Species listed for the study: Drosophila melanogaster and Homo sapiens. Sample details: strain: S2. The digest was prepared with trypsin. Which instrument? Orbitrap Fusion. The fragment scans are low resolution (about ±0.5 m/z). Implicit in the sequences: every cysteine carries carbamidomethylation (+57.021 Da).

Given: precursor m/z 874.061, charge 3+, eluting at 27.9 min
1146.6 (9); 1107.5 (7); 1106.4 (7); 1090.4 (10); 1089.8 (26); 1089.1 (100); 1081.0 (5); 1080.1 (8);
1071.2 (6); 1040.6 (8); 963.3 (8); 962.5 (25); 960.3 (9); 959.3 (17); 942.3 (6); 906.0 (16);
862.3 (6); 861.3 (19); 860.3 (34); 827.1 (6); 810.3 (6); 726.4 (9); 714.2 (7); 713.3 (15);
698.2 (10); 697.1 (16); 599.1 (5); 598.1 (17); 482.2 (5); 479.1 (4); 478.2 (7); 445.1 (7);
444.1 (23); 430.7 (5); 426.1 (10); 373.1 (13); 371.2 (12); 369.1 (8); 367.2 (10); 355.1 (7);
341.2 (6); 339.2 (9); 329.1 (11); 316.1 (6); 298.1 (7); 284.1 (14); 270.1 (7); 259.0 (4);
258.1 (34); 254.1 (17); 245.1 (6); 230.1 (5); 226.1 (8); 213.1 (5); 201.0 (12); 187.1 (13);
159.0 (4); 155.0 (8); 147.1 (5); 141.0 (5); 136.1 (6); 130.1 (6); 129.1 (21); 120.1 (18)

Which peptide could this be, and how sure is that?
AGEADPGVISEDEDEFVFDNLSHK 99%

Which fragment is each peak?
y1 +K (147.1), y2 +H (284.1), y3 +S (371.2), y6 +DNL (713.3), y7 +F (860.3), y7(2+) (430.7), y8 +V (959.3), y9 +F (1106.4), y15(2+) (906.0), y16(2+) +I (962.5), y18(2+) +GV (1040.6), y19(2+) +P (1089.1), y19(3+) (726.4), y20(2+) +D (1146.6), b3 +AGE (258.1), b4 +A (329.1), b5 +D (444.1), b7 +PG (598.1), b8 +V (697.1), b9 +I (810.3), b5-18 (426.1), a3 (230.1), b2 or y1-18 (129.1), immonium F (120.1), b5+i (445.1), b7+i (599.1), y6+i (714.2), y7+i (861.3), y8+i (960.3)

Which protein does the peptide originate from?
Rab11 interacting protein, isoform A (Rip11, Q9VWS3, Drosophila melanogaster), residues 235 to 258.